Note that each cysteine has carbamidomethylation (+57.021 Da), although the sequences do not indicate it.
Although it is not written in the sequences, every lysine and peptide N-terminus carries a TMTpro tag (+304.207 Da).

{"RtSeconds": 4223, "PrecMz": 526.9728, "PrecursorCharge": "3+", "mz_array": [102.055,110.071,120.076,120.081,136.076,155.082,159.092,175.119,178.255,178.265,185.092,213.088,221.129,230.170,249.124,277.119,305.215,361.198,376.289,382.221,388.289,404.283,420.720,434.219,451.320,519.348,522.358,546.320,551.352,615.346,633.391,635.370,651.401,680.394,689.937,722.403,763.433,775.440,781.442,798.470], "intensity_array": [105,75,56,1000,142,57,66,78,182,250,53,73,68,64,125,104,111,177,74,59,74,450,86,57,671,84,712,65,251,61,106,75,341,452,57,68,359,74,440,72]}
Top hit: VFETFEAK - high, 99%
Modifications: only the fixed ones | Theoretical neutral mass: 1577.8950 Da | Intensity explained: 73% | Backbone bonds with an ion: 7 of 7 | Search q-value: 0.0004 | Source protein: Tyrosine 3-monooxygenase (Th, P24529) | Location: 103-110 | Neutral mass: 1577.897 Da | Residues whose order the peaks leave open: none
Explained peaks: 102.055 is imm E, 120.081 is imm F, 221.129 is int. TF-CO, 249.124 is int. TF, 277.119 is int. FE, 305.215 is tag ion, 376.289 is a1, 404.283 is b1, 451.320 is y1, 522.358 is y2, 551.352 is b2, 633.391 is y3-H2O, 651.401 is y3, 680.394 is b3, 763.433 is b4-H2O, 781.442 is b4, 798.470 is y4

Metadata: The sample derives from Mus musculus. Recorded for this sample: material: heart. Proteolytic enzyme: trypsin. Instrument used: Orbitrap Fusion Lumos. Fragmentation used: HCD.